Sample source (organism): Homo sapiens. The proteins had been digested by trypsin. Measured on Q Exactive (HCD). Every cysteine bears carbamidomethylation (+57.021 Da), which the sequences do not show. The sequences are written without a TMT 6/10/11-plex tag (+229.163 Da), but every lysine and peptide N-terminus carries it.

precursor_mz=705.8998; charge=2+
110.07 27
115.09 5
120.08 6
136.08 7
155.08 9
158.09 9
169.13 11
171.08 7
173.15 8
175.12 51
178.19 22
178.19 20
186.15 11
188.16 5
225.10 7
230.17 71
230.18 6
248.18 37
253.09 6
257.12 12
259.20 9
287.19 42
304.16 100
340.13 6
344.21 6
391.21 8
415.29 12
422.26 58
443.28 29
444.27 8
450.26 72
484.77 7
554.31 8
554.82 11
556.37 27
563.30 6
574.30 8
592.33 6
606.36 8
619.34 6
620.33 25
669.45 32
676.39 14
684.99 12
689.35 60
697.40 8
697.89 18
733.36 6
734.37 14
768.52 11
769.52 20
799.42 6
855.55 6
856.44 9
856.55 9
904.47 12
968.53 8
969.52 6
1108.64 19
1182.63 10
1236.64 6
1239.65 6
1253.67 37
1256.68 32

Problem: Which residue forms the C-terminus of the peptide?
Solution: R (arginine).

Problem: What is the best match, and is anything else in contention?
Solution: GGVILVSHDER 0.99

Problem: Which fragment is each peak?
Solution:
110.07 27 immonium H
115.09 5 ?
120.08 6 ?
136.08 7 ?
155.08 9 ?
158.09 9 y1-NH3
169.13 11 ?
171.08 7 ?
173.15 8 ?
175.12 51 y1
178.19 22 ?
178.19 20 ?
186.15 11 ?
188.16 5 ?
225.10 7 ?
230.17 71 whole tag
230.18 6 ?
248.18 37 ?
253.09 6 ?
257.12 12 ?
259.20 9 a1
287.19 42 b1
304.16 100 y2
340.13 6 SHD internal
344.21 6 b2
391.21 8 ?
415.29 12 a3
422.26 58 ?
443.28 29 b3
444.27 8 ?
450.26 72 ?
484.77 7 ?
554.31 8 ?
554.82 11 ?
556.37 27 b4
563.30 6 ?
574.30 8 ?
592.33 6 ?
606.36 8 ?
619.34 6 ?
620.33 25 ?
669.45 32 b5
676.39 14 ?
684.99 12 ?
689.35 60 ?
697.40 8 ?
697.89 18 ?
733.36 6 ?
734.37 14 ?
768.52 11 b6
769.52 20 ?
799.42 6 ?
855.55 6 b7
856.44 9 ?
856.55 9 ?
904.47 12 ?
968.53 8 ?
969.52 6 ?
1108.64 19 ?
1182.63 10 ?
1236.64 6 ?
1239.65 6 ?
1253.67 37 ?
1256.68 32 ?